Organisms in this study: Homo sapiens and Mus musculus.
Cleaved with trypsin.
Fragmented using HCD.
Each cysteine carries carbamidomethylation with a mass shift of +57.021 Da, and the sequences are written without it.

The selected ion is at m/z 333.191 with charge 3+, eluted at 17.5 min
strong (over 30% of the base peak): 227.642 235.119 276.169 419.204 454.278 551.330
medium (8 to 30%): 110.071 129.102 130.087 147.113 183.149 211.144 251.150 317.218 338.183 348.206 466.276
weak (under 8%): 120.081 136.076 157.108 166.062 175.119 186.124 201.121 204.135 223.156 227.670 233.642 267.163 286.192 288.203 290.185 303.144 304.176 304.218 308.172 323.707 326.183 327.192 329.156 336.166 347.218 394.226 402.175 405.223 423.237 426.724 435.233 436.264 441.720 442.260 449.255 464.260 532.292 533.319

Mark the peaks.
{"y1 +K": 147.113, "y3 +YR": 466.276, "y3^2": 233.642, "y4^2 +I": 290.185, "b2 +RF": 304.176, "b3 +D": 419.204, "b4 +I": 532.292, "y1-H2O": 129.102, "y1-NH3": 130.087, "y3-NH3": 449.255, "b3-NH3": 402.175, "Imm-F": 120.081, "Imm-Y": 136.076}

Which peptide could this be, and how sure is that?
RFDIYRK - 90%

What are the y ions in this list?
y1, y3 and y4.

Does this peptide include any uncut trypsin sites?
2, namely after R1 and R6.

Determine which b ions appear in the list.
b2, b3 and b4.

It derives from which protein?
Endoplasmic reticulum-Golgi intermediate compartment protein 1 (ERGIC1, Q969X5, Homo sapiens), residues 7 to 13 (shared; other genes: 1).